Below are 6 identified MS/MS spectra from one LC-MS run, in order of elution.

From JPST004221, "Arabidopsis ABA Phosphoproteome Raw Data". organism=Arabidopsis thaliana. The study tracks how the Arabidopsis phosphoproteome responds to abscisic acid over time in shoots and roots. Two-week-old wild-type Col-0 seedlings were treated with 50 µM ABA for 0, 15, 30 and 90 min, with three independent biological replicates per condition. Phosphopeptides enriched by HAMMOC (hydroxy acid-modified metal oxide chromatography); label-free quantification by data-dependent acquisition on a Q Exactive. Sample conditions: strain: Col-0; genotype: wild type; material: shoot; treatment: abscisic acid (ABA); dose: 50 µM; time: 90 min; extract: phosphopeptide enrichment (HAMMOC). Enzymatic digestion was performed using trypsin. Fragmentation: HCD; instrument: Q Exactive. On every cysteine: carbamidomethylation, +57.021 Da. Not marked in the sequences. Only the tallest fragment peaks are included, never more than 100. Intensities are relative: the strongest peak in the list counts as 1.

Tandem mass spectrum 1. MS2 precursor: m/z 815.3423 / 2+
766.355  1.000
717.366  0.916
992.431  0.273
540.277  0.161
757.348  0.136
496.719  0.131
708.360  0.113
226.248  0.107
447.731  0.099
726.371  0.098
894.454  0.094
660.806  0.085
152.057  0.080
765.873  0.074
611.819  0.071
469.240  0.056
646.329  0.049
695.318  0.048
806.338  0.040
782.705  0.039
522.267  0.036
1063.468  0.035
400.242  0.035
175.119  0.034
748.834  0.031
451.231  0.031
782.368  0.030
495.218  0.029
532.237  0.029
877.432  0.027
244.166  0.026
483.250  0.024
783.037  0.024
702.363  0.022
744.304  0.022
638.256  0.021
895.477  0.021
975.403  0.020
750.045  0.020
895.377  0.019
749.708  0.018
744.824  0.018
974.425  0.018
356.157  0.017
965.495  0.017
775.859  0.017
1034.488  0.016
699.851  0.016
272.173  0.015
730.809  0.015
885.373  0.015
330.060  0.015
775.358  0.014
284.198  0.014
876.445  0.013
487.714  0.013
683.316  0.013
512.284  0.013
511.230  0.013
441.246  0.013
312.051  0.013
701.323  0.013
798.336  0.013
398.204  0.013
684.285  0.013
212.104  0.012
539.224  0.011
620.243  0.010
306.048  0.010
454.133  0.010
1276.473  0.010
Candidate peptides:
#1 AAS[Phospho]GSLAPPNADRS[Phospho]R, 99%
Calculated mass: 1628.6709 Da
Precursor mass error: -0.5 ppm
Measured neutral mass: 1628.670 Da
Ions assigned:
* 175.119 = y1
* 212.104 = b3-H3PO4
* 356.157 = b5-H3PO4
* 400.242 = y3-H3PO4
* 447.731 = y8-H3PO4++
* 454.133 = b5
* 469.240 = b6-H3PO4
* 483.250 = y9-H3PO4++
* 487.714 = y8-H2O++
* 495.218 = int. PPNAD
* 496.719 = y8++
* 532.237 = y9++
* 540.277 = b7-H3PO4
* 611.819 = y12-H3PO4++
* 620.243 = b7-H2O
* 638.256 = b7
* 660.806 = y12++
* 684.285 = y5
* 695.318 = y13-H3PO4++
* 744.304 = y13++
* 766.355 = precursor-H3PO4++
* 806.338 = precursor-H2O++
* 894.454 = y8-H3PO4
* 895.377 = y7
* 965.495 = y9-H3PO4
* 974.425 = y8-H2O
* 975.403 = y8-NH3
* 992.431 = y8
* 1034.488 = b12-H3PO4
* 1063.468 = y9

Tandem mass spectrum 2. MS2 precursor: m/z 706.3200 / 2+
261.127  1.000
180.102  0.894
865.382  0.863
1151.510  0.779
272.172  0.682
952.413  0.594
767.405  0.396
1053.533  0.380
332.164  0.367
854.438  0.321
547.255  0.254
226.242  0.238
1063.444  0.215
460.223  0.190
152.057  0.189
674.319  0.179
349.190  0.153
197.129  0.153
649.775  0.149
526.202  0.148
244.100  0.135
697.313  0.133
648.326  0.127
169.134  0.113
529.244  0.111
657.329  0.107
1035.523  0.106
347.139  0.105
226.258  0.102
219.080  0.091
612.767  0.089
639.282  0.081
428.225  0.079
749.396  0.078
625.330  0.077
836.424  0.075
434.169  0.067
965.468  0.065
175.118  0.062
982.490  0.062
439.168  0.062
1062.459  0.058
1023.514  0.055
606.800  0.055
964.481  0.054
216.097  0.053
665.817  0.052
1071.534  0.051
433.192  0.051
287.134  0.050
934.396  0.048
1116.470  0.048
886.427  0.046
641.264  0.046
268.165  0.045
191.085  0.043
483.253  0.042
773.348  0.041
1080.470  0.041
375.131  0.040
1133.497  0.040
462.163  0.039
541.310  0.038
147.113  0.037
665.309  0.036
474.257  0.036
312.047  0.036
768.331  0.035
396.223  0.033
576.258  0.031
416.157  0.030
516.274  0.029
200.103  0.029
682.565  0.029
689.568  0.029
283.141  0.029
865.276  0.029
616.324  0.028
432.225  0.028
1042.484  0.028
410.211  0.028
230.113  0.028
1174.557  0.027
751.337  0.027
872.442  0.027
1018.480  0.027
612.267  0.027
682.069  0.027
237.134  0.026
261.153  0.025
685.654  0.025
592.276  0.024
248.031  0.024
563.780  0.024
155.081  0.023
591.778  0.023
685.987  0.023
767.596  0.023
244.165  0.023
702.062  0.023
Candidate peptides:
#1 IM[Oxidation]AQSPEISS[Phospho]PR, 98%
Calculated mass: 1410.6214 Da
Precursor mass error: +2.8 ppm
Measured neutral mass: 1410.625 Da
Ions assigned:
* 175.118 = y1
* 191.085 = int. M[Oxidation]A-CO
* 197.129 = b2-CH4SO
* 200.103 = int. AQ
* 216.097 = int. QS
* 219.080 = int. M[Oxidation]A
* 261.127 = b2
* 268.165 = b3-CH4SO
* 272.172 = y2
* 287.134 = int. AQS
* 332.164 = b3
* 347.139 = int. M[Oxidation]AQ
* 396.223 = b4-CH4SO
* 428.225 = y4-H3PO4
* 432.225 = a4
* 433.192 = y7++
* 434.169 = int. M[Oxidation]AQS
* 439.168 = y3
* 460.223 = b4
* 483.253 = b5-CH4SO
* 526.202 = y4
* 529.244 = b5-H2O
* 541.310 = y5-H3PO4
* 547.255 = b5
* 576.258 = y10++
* 639.282 = y5
* 641.264 = y11-NH3++
* 649.775 = y11++
* 657.329 = precursor-H3PO4++
* 674.319 = precursor-CH4SO++
* 697.313 = precursor-H2O++
* 767.405 = y7-H3PO4
* 768.331 = y6
* 773.348 = b7
* 854.438 = y8-H3PO4
* 865.382 = y7
* 886.427 = b8
* 934.396 = y8-H2O
* 952.413 = y8
* 982.490 = y9-H3PO4
* 1042.484 = b10-H3PO4
* 1053.533 = y10-H3PO4
* 1062.459 = y9-H2O
* 1063.444 = y9-NH3
* 1080.470 = y9
* 1133.497 = y10-H2O
* 1151.510 = y10

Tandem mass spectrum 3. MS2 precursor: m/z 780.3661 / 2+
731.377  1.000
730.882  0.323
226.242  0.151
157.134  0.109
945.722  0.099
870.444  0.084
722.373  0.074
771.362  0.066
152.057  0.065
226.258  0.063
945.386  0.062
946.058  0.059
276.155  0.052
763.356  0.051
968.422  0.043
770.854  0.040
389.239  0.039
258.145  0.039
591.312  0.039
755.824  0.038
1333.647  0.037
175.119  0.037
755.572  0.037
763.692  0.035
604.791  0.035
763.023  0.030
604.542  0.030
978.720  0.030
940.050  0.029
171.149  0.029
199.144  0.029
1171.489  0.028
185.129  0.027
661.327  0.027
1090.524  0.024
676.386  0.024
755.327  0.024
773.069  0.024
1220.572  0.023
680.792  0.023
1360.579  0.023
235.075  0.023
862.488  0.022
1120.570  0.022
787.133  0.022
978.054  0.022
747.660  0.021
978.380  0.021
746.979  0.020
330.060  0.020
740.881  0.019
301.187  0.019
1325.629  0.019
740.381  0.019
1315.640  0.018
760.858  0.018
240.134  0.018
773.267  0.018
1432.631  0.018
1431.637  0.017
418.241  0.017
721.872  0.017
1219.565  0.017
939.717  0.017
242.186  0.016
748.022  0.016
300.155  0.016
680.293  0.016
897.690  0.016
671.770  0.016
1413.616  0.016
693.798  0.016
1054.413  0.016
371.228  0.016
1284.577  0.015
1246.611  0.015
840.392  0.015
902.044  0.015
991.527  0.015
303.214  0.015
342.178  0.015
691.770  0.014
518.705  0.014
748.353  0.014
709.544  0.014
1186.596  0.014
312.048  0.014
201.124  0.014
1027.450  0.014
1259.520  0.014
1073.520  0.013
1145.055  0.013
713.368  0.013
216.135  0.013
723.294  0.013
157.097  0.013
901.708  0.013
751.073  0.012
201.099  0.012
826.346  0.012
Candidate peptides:
#1 KSGS[Phospho]EESVSTVLEK, 95%
Calculated mass: 1558.7127 Da
Precursor mass error: +3.1 ppm
Measured neutral mass: 1558.718 Da
Ions assigned:
* 216.135 = b2
* 258.145 = y2-H2O
* 276.155 = y2
* 342.178 = b4-H3PO4
* 371.228 = y3-H2O
* 389.239 = y3
* 676.386 = y6
* 731.377 = precursor-H3PO4++
* 771.362 = precursor-H2O++
* 862.488 = y8
* 991.527 = y9
* 1054.413 = b10-H2O
* 1073.520 = b11-H3PO4
* 1120.570 = y10
* 1171.489 = b11
* 1186.596 = b12-H3PO4
* 1246.611 = y12-H3PO4
* 1284.577 = b12
* 1315.640 = b13-H3PO4
* 1333.647 = y13-H3PO4
* 1413.616 = b13
* 1431.637 = y13
* 1432.631 = y13 iso1

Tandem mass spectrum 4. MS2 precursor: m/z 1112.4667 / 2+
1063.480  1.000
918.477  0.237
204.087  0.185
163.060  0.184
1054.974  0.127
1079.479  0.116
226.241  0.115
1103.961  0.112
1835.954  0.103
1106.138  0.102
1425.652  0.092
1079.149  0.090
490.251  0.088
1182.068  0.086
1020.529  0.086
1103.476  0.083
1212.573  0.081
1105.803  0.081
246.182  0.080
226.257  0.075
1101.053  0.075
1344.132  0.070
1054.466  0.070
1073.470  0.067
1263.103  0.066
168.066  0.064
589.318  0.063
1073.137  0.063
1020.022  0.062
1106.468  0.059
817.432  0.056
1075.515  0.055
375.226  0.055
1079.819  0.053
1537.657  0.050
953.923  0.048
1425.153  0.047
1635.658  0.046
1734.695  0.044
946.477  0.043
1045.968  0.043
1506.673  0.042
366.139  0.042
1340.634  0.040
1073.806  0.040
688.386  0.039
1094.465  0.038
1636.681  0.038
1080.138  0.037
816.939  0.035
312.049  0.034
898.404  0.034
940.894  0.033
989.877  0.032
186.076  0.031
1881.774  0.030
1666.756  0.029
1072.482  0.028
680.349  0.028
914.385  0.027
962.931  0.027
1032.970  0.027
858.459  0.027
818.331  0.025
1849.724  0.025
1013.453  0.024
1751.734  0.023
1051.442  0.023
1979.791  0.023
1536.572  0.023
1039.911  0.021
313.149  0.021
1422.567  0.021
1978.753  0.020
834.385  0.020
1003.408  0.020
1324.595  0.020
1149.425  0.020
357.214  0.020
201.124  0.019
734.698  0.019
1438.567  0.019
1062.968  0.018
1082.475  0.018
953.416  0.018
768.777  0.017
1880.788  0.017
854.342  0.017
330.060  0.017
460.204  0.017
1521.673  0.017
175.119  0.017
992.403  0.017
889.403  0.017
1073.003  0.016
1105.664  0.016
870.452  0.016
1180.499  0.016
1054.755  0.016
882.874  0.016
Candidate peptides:
#1 TTQEES[Phospho]QQHEEEVVDEVK, 99%
Calculated mass: 2222.9216 Da
Precursor mass error: -1.3 ppm
Measured neutral mass: 2222.919 Da
Ions assigned:
* 246.182 = y2
* 313.149 = b3-H2O
* 357.214 = y3-H2O
* 375.226 = y3
* 460.204 = b4
* 490.251 = y4
* 589.318 = y5
* 688.386 = y6
* 768.777 = b12++
* 817.432 = y7
* 882.874 = y14++
* 898.404 = y15-H3PO4++
* 914.385 = b8-H3PO4
* 940.894 = b16-H3PO4++
* 946.477 = y8
* 989.877 = b16++
* 1051.442 = b9-H3PO4
* 1063.480 = precursor-H3PO4++
* 1075.515 = y9
* 1103.476 = precursor-H2O++
* 1103.961 = precursor-NH3++
* 1149.425 = b9
* 1180.499 = b10-H3PO4
* 1212.573 = y10
* 1340.634 = y11
* 1438.567 = b12-H3PO4
* 1536.572 = b12
* 1537.657 = b13-H3PO4
* 1666.756 = y14-H3PO4
* 1734.695 = b14
* 1751.734 = b15-H3PO4
* 1849.724 = b15
* 1880.788 = b16-H3PO4
* 1978.753 = b16

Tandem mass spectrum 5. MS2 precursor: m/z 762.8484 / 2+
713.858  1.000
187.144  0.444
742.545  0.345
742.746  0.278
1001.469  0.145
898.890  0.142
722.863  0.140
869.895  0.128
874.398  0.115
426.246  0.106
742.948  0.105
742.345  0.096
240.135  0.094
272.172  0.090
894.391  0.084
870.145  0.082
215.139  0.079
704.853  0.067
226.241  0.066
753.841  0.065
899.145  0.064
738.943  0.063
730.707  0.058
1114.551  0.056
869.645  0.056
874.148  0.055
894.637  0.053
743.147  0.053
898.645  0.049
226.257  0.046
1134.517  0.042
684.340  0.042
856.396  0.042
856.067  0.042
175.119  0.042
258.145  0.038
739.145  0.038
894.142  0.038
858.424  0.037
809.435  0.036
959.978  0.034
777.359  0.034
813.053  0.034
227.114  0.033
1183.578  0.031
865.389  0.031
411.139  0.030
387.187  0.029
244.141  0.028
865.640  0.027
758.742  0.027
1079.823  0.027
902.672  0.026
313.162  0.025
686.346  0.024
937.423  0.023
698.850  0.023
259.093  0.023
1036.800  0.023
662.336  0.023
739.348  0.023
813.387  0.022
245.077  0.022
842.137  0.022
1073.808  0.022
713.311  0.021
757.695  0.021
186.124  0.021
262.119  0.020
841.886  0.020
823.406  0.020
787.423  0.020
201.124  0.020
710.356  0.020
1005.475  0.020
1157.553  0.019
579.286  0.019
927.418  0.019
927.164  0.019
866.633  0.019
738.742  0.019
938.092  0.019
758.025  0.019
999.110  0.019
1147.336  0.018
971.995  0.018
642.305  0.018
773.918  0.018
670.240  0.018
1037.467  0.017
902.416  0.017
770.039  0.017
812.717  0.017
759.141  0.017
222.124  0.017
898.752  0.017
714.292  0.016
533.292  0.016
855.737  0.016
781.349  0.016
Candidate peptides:
#1 SRS[Phospho]LPSGFTYSSR, 85%
Calculated mass: 1523.6770 Da
Precursor mass error: +3.5 ppm
Measured neutral mass: 1523.682 Da
Ions assigned:
* 175.119 = y1
* 227.114 = b2-NH3
* 244.141 = b2
* 313.162 = b3-H3PO4
* 411.139 = b3
* 426.246 = b4-H3PO4
* 713.858 = precursor-H3PO4++
* 742.345 = y6-H2O
* 753.841 = precursor-H2O++
* 894.391 = b8-H2O
* 1001.469 = y9
* 1114.551 = y10
* 1183.578 = y11-H3PO4

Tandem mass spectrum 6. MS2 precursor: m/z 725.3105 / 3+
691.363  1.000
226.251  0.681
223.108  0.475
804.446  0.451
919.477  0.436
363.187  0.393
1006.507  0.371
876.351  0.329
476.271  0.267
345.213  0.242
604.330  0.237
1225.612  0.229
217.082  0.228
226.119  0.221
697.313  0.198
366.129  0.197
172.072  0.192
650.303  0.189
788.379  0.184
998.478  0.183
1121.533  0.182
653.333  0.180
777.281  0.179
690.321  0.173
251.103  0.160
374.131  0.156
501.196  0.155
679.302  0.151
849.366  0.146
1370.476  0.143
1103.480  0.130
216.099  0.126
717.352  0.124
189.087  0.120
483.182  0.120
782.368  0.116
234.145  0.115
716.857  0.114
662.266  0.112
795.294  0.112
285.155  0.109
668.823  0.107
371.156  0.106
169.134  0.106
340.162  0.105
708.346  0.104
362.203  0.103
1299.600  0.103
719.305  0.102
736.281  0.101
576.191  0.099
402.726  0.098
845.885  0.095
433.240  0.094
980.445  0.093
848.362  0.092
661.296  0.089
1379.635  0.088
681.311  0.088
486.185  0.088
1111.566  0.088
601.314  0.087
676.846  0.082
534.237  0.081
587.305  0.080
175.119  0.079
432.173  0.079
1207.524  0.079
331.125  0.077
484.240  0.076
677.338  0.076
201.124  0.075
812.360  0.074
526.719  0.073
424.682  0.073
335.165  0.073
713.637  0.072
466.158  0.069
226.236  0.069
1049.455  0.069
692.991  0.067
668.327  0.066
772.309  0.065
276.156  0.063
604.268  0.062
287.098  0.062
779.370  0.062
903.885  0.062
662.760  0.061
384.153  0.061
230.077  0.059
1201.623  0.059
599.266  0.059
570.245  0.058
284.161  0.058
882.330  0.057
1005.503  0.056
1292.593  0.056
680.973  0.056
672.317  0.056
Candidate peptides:
#1 SENTS[Phospho]PVSGNDSDLSQLSEK, 98%
Calculated mass: 2172.9060 Da
Precursor mass error: +1.7 ppm
Measured neutral mass: 2172.910 Da
Ions assigned:
* 189.087 = a2
* 217.082 = b2
* 276.156 = y2
* 284.161 = int. PVS
* 287.098 = int. GND
* 331.125 = b3
* 363.187 = y3
* 374.131 = int. SGND
* 402.726 = y7++
* 432.173 = b4
* 476.271 = y4
* 501.196 = b5-H3PO4
* 587.305 = y5-NH3
* 604.330 = y5
* 681.311 = y13-H2O++
* 690.321 = y13++
* 691.363 = y6
* 697.313 = b7-H3PO4
* 719.305 = precursor-H2O+++
* 777.281 = b7-H2O
* 779.370 = y15-H2O++
* 788.379 = y15++
* 795.294 = b7
* 804.446 = y7
* 882.330 = b8
* 919.477 = y8
* 1006.507 = y9
* 1121.533 = y10
* 1292.593 = y12
* 1370.476 = b13
* 1379.635 = y13